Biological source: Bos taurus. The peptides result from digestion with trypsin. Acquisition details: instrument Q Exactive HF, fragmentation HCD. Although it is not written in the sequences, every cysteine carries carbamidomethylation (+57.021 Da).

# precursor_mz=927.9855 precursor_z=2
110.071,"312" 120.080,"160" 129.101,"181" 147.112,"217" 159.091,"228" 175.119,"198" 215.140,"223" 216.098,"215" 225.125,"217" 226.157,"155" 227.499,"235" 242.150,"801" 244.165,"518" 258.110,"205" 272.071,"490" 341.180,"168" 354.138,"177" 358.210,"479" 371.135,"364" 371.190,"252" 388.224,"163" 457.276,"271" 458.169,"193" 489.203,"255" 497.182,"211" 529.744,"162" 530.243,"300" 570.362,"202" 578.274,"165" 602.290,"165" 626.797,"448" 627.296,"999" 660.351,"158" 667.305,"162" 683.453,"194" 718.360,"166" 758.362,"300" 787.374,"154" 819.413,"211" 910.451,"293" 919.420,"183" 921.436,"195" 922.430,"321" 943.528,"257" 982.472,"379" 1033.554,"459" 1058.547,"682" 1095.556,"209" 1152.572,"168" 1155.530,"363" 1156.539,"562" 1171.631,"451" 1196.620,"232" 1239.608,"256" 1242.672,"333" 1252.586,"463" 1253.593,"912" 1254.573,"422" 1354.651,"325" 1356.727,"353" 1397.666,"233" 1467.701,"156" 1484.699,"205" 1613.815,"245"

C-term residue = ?
Residue: lysine (K).

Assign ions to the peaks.
129.101 → y1-H2O+
147.112 → y1+
225.125 → b2-NH3+
226.157 → y2-H2O+
242.150 → b2+
244.165 → y2+
341.180 → y3-NH3+
358.210 → y3+
371.190 → b3+
457.276 → y4+
489.203 → internal IDME
570.362 → y5+
667.305 → b6-NH3+
683.453 → y6+
943.528 → y8+
1058.547 → y9+
1171.631 → y10+
1242.672 → y11+
1356.727 → y12+
1613.815 → y14+

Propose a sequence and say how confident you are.
LQEQNAIDMEIIVNPK (0.99)

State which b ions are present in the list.
b2 and b3.